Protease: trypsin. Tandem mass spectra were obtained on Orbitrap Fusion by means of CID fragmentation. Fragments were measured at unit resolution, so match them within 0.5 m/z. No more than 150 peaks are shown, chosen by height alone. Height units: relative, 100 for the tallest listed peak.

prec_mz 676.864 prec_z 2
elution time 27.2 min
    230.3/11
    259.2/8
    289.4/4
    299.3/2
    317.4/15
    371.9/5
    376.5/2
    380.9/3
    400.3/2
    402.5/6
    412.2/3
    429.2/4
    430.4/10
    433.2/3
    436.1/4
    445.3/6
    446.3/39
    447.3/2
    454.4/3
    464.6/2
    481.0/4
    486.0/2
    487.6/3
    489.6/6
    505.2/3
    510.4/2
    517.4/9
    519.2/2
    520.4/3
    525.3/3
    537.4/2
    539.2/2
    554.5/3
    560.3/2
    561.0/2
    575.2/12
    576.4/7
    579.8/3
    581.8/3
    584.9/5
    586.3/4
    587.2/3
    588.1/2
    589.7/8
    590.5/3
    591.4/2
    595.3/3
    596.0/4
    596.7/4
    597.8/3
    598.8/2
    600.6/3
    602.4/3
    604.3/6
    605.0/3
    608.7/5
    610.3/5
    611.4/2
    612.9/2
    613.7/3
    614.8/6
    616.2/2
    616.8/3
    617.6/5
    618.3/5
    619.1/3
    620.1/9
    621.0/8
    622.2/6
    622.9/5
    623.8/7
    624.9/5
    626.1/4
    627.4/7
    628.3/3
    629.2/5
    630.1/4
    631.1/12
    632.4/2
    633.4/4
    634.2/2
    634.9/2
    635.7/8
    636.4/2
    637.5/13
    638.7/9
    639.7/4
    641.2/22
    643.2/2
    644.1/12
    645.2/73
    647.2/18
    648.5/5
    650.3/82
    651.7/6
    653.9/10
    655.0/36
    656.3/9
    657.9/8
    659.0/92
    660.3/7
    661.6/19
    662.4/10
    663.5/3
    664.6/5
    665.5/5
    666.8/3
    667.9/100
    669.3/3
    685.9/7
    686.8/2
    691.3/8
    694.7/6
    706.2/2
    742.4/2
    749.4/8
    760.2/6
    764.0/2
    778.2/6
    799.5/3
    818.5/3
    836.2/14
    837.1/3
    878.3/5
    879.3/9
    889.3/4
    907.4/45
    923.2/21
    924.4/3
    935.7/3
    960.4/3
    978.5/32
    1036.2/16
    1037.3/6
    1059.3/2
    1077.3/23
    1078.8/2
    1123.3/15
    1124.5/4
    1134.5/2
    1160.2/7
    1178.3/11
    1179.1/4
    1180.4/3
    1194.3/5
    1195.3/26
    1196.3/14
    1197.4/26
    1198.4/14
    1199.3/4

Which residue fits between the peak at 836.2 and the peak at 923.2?
gap=87.0; residue=serine (S); residue mass=87.0

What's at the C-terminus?
R, that is, arginine.

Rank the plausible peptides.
{"(+229.16)-SLSSSSEAVTR": "99%"}

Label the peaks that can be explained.
y4+ at 446.3, y5+ at 575.2, y8+ at 836.2, y9+ at 923.2, y10+ at 1036.2, b2+ at 430.4, b3+ at 517.4, b4+ at 604.3, b5+ at 691.3, b7+ at 907.4, b8+ at 978.5, b9+ at 1077.3, y6-NH3+ at 645.2, b2-H2O+ at 412.2, b4-H2O+ at 586.3, b7-H2O+ at 889.3, b8-H2O+ at 960.4, a7+ at 879.3, precursor-H2O++ at 667.9, y4+ isotope at 447.3, y8+ isotope at 837.1, y9+ isotope at 924.4, y10+ isotope at 1037.3